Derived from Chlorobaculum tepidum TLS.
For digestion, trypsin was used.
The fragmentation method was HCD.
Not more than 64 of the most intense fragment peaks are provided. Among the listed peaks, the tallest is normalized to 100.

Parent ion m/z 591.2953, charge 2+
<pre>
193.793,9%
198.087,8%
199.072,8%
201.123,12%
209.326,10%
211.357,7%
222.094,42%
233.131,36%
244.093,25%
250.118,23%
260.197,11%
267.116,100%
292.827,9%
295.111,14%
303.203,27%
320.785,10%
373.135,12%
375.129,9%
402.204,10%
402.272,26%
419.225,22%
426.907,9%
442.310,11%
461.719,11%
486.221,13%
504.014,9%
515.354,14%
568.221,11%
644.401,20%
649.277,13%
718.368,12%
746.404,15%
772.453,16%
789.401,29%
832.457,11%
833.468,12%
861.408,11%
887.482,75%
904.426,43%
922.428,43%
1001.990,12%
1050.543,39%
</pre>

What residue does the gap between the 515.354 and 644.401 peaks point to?
Delta = 129.047; match: glutamate (E) (residue mass 129.043).

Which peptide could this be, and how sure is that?
MYDQEIVGVK (very strong)

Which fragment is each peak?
{"303.203": "y3", "402.272": "y4", "515.354": "y5", "644.401": "y6", "772.453": "y7", "887.482": "y8", "1050.543": "y9", "295.111": "b2", "267.116": "a2", "373.135": "DQE internal", "486.221": "DQEI internal"}